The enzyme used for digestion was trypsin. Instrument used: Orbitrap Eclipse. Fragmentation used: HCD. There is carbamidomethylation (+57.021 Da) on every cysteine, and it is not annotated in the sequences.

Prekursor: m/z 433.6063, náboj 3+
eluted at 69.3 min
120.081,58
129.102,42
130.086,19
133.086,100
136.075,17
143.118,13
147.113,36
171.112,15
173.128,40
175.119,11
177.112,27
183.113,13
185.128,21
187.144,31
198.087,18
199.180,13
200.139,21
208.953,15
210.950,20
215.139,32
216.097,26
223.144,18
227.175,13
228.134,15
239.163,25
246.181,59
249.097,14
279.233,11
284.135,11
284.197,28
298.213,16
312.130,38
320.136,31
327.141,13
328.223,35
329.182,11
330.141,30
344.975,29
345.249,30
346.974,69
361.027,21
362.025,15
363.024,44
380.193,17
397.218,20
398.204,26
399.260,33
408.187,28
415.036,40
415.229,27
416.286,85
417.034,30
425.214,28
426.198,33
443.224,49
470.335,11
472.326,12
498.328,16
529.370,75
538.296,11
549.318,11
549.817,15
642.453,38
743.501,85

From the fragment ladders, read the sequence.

The precursor m/z of 433.6063 at charge 3+ translates to a neutral mass of 1297.797 Da.

y series, read from the C-terminus, starting from water plus a proton (19.018):
y1 147.113: +128.095 = K
y2 246.181: +99.068 = V
y3 345.249: +99.068 = V
y4 416.286: +71.037 = A
y5 529.370: +113.084 = L/I
y6 642.453: +113.083 = L/I
y7 743.501: +101.048 = T
Mass difference, last y ion to MH+: 555.30 = an unassigned stretch

From a start of one proton (1.007), the b ions read from the N-terminal end:
b ion 216.097: +215.090 = a gap consistent with N + T, or Q + S
b ion 330.141: +114.044 = N
b ion 443.224: +113.083 = L/I

Joining the ladders at b 443.224 and y 743.501: 113.09 = L/I

Together the steps give [215.090 Da]NLLTLLAVVK, with each open stretch written as its mass. Any L could be I.

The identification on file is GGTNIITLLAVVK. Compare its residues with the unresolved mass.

215.090 Da is GGT, whose residues add up to 215.091.
The whole peptide comes to 1297.797 Da, against 1297.797 measured.

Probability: 0.99
Fragment matches: 743.50 = y7, 416.29 = y4, 529.37 = y5, 246.18 = y2, 443.22 = b5, 129.10 = y1-H2O, 173.13 = y3^2+, 642.45 = y6, 312.13 = b4-H2O, 147.11 = y1, 328.22 = y3-NH3, 426.20 = b5-NH3, 399.26 = y4-NH3, 215.14 = int IT, 187.14 = int IT-CO, 330.14 = b4, 345.25 = y3, 284.20 = int LAV, 425.21 = b5-H2O, 415.23 = a5, 216.10 = b3, 200.14 = int NI-CO, 185.13 = int LA, 130.09 = y1-NH3, 198.09 = b3-H2O, 298.21 = int LLA, 171.11 = int AV, 228.13 = int NI, 143.12 = int AV-CO, 227.18 = int II, 199.18 = int II-CO, 329.18 = int TNI, 538.30 = b6-H2O